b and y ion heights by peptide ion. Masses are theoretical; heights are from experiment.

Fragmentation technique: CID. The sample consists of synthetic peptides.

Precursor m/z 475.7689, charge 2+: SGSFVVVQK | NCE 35
145.061 63 b2
147.113 109 y1
232.093 219 b3
237.158 19 y4 2+
275.171 286 y2
286.692 6 y5 2+
360.226 28 y6 2+
374.240 488 y3
379.161 185 b4
403.742 464 y7 2+
432.253 54 y8 2+
473.308 5 y4
478.230 16 b5
572.377 999 y5
577.298 307 b6
676.366 183 b7
719.445 520 y6
804.425 247 b8
806.477 289 y7
863.499 23 y8

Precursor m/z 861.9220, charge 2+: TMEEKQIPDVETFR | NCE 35
322.187 16 y2
362.138 39 b3
423.235 132 y3
432.217 6 y7 2+
479.239 8 b8 2+
491.181 117 b4
536.753 2 b9 2+
552.278 85 y4
586.287 11 b10 2+
616.835 121 y10 2+
619.276 104 b5
650.808 8 b11 2+
651.346 999 y5
681.357 138 y11 2+
701.332 5 b12 2+
745.878 94 y12 2+
747.334 327 b6
766.373 62 y6
811.398 21 y13 2+
863.426 103 y7
957.471 12 b8
976.510 593 y8
1072.498 182 b9
1104.568 594 y9
1171.566 50 b10
1232.663 116 y10
1300.609 41 b11
1361.706 33 y11
1401.657 9 b12
1490.749 20 y12
1548.725 17 b13

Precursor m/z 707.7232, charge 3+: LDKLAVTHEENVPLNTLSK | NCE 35
229.118 94 b2
234.145 21 y2
235.652 4 b4 2+
271.171 11 b5 2+
338.205 24 y6 2+
347.229 30 y3
357.213 108 b3
371.229 5 b7 2+
386.732 131 y7 2+
439.758 17 b8 2+
448.277 49 y4
470.297 143 b4
493.287 48 y9 2+
504.280 75 b9 2+
541.334 99 b5
562.320 80 y5
568.801 98 b10 2+
622.330 80 y11 2+
625.822 396 b11 2+
640.403 102 b6
675.357 959 b12 2+
675.404 959 y6
723.883 48 b13 2+
741.383 209 y13 2+
741.451 209 b7
772.456 999 y7
780.425 65 b14 2+
790.918 121 y14 2+
826.436 430 y15 2+
837.446 23 b15 2+
871.525 79 y8
878.509 36 b8
882.978 366 y16 2+
944.512 158 b17 2+
947.026 291 y17 2+
985.568 105 y9
988.028 91 b18 2+
1004.539 14 y18 2+
1114.610 63 y10
1136.595 16 b10
1243.653 32 y11
1250.638 39 b11
1349.706 28 b12
1380.712 4 y12
1481.759 3 y13

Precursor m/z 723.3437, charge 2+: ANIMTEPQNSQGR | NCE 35
232.140 35 y2
299.171 64 b3
360.199 19 y3
430.212 41 b4
447.231 48 y4
531.260 56 b5
561.274 40 y5
574.262 64 y10 2+
630.804 136 y11 2+
660.302 332 b6
689.333 13 y6
757.355 9 b7
786.385 999 y7
885.413 22 b8
915.428 345 y8
999.456 45 b9
1016.476 332 y9
1086.488 15 b10
1147.516 157 y10
1214.547 35 b11
1260.600 3 y11
1271.568 4 b12

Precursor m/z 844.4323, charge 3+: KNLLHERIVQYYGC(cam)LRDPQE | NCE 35
243.145 2 b2
276.119 8 y2
356.229 54 b3
373.172 156 y3
379.196 1 y6 2+
446.262 17 b7 2+
459.211 2 y7 2+
469.313 29 b4
487.722 21 y8 2+
488.199 63 y4
502.804 12 b8 2+
552.338 164 b9 2+
569.253 13 y9 2+
606.372 42 b5
616.367 165 b10 2+
644.300 115 y5
650.785 13 y10 2+
697.899 193 b11 2+
714.814 42 y11 2+
735.415 46 b6
757.384 133 y6
764.348 29 y12 2+
779.430 447 b12 2+
807.941 126 b13 2+
820.891 7 y13 2+
887.956 55 b14 2+
891.516 7 b7
898.941 118 y14 2+
917.415 78 y7
944.499 109 b15 2+
963.462 155 y15 2+
974.436 438 y8
1004.600 25 b8
1022.549 182 b16 2+
1031.992 466 y16 2+
1080.063 999 b17 2+
1088.534 226 y17 2+
1103.668 44 b9
1128.589 77 b18 2+
1137.499 204 y9
1145.076 128 y18 2+
1192.618 123 b19 2+
1202.097 350 y19 2+
1231.727 33 b10
1300.563 111 y10
1394.790 11 b11
1428.621 53 y11
1527.690 12 y12
1557.854 3 b12
1614.875 3 b13
1640.774 2 y13
1774.906 1 b14

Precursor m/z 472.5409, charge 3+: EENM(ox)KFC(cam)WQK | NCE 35
147.113 21 y1
231.129 7 y3 2+
259.092 6 b2
275.171 17 y2
311.144 27 y4 2+
324.637 1 b5 2+
373.135 6 b3
384.679 56 y5 2+
398.171 47 b6 2+
448.726 223 y6 2+
461.251 999 y3
478.186 2 b7 2+
520.171 3 b4
522.244 69 y7 2+
571.226 19 b8 2+
579.265 140 y8 2+
621.281 206 y4
635.255 12 b9 2+
643.786 7 y9 2+
648.266 3 b5
768.350 22 y5
795.334 1 b6
896.445 1 y6
955.365 1 b7

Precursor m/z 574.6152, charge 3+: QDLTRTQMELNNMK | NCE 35
244.093 185 b2
278.153 44 y2
310.165 105 y5 2+
357.177 470 b3
358.190 175 b6 2+
392.196 155 y3
422.220 158 b7 2+
440.207 485 y7 2+
458.225 636 b4
487.740 221 b8 2+
504.236 389 y8 2+
506.239 643 y4
552.261 999 b9 2+
614.326 78 b5
619.323 672 y5
632.810 506 y10 2+
665.825 67 b11 2+
715.373 304 b6
739.876 519 y12 2+
748.366 790 y6
788.366 189 b13 2+
797.390 380 y13 2+
843.432 70 b7
879.406 549 y7
974.472 122 b8
1007.465 49 y8
1103.515 9 b9
1108.513 17 y9
1216.599 6 b10

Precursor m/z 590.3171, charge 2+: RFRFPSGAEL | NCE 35
261.145 19 y2
304.177 48 b2
332.182 13 y3
352.703 14 b5 2+
389.203 4 y4
396.219 46 b6 2+
424.730 31 b7 2+
438.732 20 y8 2+
460.248 143 b8 2+
460.278 143 b3
476.235 9 y5
512.267 21 y9 2+
524.770 999 b9 2+
573.288 258 y6
607.346 47 b4
704.399 4 b5
720.356 119 y7
848.453 7 b7
876.457 36 y8
919.490 5 b8
1023.526 127 y9

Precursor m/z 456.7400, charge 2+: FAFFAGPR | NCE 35
175.119 16 y1
219.113 395 b2
272.172 65 y2
274.153 1 y5 2+
329.193 576 y3
347.687 304 y6 2+
366.181 285 b3
383.206 10 y7 2+
400.230 518 y4
513.250 184 b4
547.299 536 y5
584.287 384 b5
641.308 56 b6
694.367 999 y6
738.361 9 b7
765.404 82 y7

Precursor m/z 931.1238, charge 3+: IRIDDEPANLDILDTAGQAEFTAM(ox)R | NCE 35
270.192 17 b2
307.169 3 b5 2+
322.154 94 y2
383.277 15 b3
385.679 8 y6 2+
393.191 195 y3
420.217 2 b7 2+
421.197 8 y7 2+
455.735 5 b8 2+
485.227 27 y8 2+
494.239 379 y4
498.303 10 b4
549.256 35 y10 2+
569.299 54 b10 2+
599.780 32 y11 2+
613.330 58 b5
626.812 63 b11 2+
641.308 535 y5
657.293 26 y12 2+
683.354 192 b12 2+
713.835 52 y13 2+
739.896 178 b13 2+
742.373 127 b6
770.350 666 y6
770.377 666 y14 2+
797.410 117 b14 2+
827.891 32 y15 2+
839.426 68 b7
841.387 606 y7
847.933 329 b15 2+
883.452 742 b16 2+
884.433 125 y16 2+
910.463 164 b8
911.963 198 b17 2+
969.446 200 y8
975.992 619 b18 2+
976.973 81 y18 2+
1011.511 667 b19 2+
1024.506 75 b9
1026.467 999 y9
1076.032 702 b20 2+
1090.020 37 y20 2+
1097.504 259 y10
1137.590 61 b10
1198.552 113 y11
1200.090 246 b22 2+
1205.047 10 y22 2+
1252.617 80 b11
1261.589 6 y23 2+
1309.126 156 b24 2+
1313.579 198 y12
1339.640 11 y24 2+
1365.701 91 b12
1426.663 71 y13
1478.785 48 b13
1539.747 15 y14
1593.812 54 b14
1654.774 21 y15
1694.859 16 b15
1765.897 6 b16
1822.918 20 b17

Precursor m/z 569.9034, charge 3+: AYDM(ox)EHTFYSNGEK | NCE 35
224.114 1 y4 2+
235.108 51 b2
267.630 1 y5 2+
276.155 1 y2
333.177 2 y3
349.161 4 y6 2+
350.135 11 b3
382.139 4 b6 2+
422.695 1 y7 2+
432.663 10 b7 2+
447.220 5 y4
473.219 7 y8 2+
497.170 14 b4
506.197 17 b8 2+
534.252 26 y5
541.749 18 y9 2+
587.729 7 b9 2+
606.270 19 y10 2+
626.213 2 b5
631.245 3 b10 2+
679.788 64 y11 2+
688.267 2 b11 2+
697.315 46 y6
737.301 999 y12 2+
763.272 9 b6
781.299 2 b13 2+
818.833 94 y13 2+
844.384 12 y7
864.319 2 b7
945.431 5 y8
1011.388 4 b8
1082.490 2 y9
1174.451 1 b9
1211.533 1 y10
1261.483 1 b10

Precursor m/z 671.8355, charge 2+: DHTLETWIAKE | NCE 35
253.093 657 b2
276.155 281 y2
347.193 311 y3
349.161 11 b6 2+
354.141 176 b3
374.205 4 y6 2+
442.201 32 b7 2+
460.277 186 y4
467.225 73 b4
495.269 6 y8 2+
498.743 24 b8 2+
534.261 38 b9 2+
596.267 239 b5
598.309 152 b10 2+
614.322 318 y10 2+
646.356 180 y5
697.315 112 b6
747.404 353 y6
876.446 434 y7
883.394 252 b7
989.530 738 y8
996.479 665 b8
1067.516 905 b9
1090.578 999 y9
1195.611 48 b10
1227.637 1 y10

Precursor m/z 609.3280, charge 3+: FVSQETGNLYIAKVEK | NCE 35
247.144 51 b2
252.163 1 y4 2+
276.155 2 y2
334.176 5 b3
344.224 2 y6 2+
375.224 3 y3
425.755 4 y7 2+
462.235 6 b4
482.297 4 y8 2+
503.319 5 y4
539.319 3 y9 2+
567.830 19 y10 2+
574.356 9 y5
591.277 36 b5
618.353 36 y11 2+
682.875 58 y12 2+
687.440 9 y6
692.325 7 b6
746.904 25 y13 2+
749.346 1 b7
790.420 999 y14 2+
839.954 37 y15 2+
840.436 37 b15 2+
850.503 8 y7
863.389 5 b8
963.587 1 y8
976.473 3 b9
1077.630 1 y9
1134.652 1 y10
1139.537 2 b10
1235.699 1 y11
1364.742 1 y12

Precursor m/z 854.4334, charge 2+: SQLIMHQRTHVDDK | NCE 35
262.140 29 y2
329.182 87 b3
377.167 52 y3
435.725 2 y7 2+
442.266 55 b4
476.235 41 y4
568.284 25 y9 2+
573.307 21 b5
613.294 41 y5
616.819 70 b10 2+
633.804 61 y10 2+
666.354 124 b11 2+
690.346 50 y11 2+
710.365 69 b6
714.342 66 y6
723.867 778 b12 2+
746.888 94 y12 2+
781.381 999 b13 2+
838.424 73 b7
870.443 54 y7
994.525 65 b8
998.501 94 y8
1095.573 82 b9
1135.560 143 y9
1232.632 87 b10
1266.601 109 y10
1331.700 87 b11
1379.685 27 y11
1446.727 55 b12
1492.769 7 y12
1561.754 6 b13